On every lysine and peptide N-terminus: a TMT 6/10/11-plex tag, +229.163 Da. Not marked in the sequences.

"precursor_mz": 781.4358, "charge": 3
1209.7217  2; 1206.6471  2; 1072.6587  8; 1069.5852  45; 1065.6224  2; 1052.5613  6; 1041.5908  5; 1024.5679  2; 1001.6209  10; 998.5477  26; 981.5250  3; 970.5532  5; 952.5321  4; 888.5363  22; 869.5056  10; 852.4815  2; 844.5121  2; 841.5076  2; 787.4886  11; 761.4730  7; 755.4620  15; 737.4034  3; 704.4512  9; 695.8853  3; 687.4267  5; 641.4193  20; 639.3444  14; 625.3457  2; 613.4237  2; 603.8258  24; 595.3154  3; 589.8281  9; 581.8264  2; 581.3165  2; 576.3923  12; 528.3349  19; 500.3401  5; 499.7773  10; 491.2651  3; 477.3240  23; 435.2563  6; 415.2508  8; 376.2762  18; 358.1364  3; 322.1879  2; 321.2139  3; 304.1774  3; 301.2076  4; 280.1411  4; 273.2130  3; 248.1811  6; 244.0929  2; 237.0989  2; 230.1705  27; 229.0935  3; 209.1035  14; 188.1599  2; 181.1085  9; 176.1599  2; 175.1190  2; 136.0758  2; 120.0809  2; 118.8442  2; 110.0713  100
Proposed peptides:
#1 ANLLNNEAHAITM[Oxidation]QVTK	near certain, 99%
Mods: oxidation on M13
Elemental formula: C95[13C]8H174N26[15N]2O31S
Calculated monoisotopic mass: 2341.2830 Da
Intensity explained: 88%
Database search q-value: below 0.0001
Protein's organism: Homo sapiens
Precursor neutral mass: 2341.286 Da
Identified fragments: immonium H (110.0713), internal-AH-CO (181.1085), internal-AH (209.1035), internal-NN (229.0935), cleaved tag (230.1705), internal-NE (244.0929), a_1 (273.2130), internal-AHA (280.1411), b_1 (301.2076), internal-HAI (322.1879), internal-NNE (358.1364), y_1 (376.2762), b_2 (415.2508), y_2 (477.3240), a_3 (500.3401), b_3 (528.3349), y_3 (576.3923), b_9-NH3(2+) (595.3154), b_9(2+) (603.8258), a_4 (613.4237), b_10(2+) (639.3444), b_4 (641.4193), y_4-NH3 (687.4267), b_11(2+) (695.8853), y_4 (704.4512), y_11(2+) (737.4034), b_5 (755.4620), y_5-CH4SO (787.4886), a_6 (841.5076), b_6-NH3 (852.4815), b_6 (869.5056), y_6-CH4SO (888.5363), y_6 (952.5321), a_7 (970.5532), b_7-NH3 (981.5250), b_7 (998.5477), y_7-CH4SO (1001.6209), a_8 (1041.5908), b_8-NH3 (1052.5613), y_7 (1065.6224), b_8 (1069.5852), y_8-CH4SO (1072.6587), b_9 (1206.6471), y_9-CH4SO (1209.7217)

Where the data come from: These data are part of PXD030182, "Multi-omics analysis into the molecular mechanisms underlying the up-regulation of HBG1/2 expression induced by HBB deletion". The sample was prepared from Homo sapiens. Conditions of this sample: strain: HUDEP2; material: cells; mixed conditions: wild type and HBB knockout. The digestion used trypsin. Tandem mass spectra were obtained on LTQ Orbitrap by means of HCD fragmentation.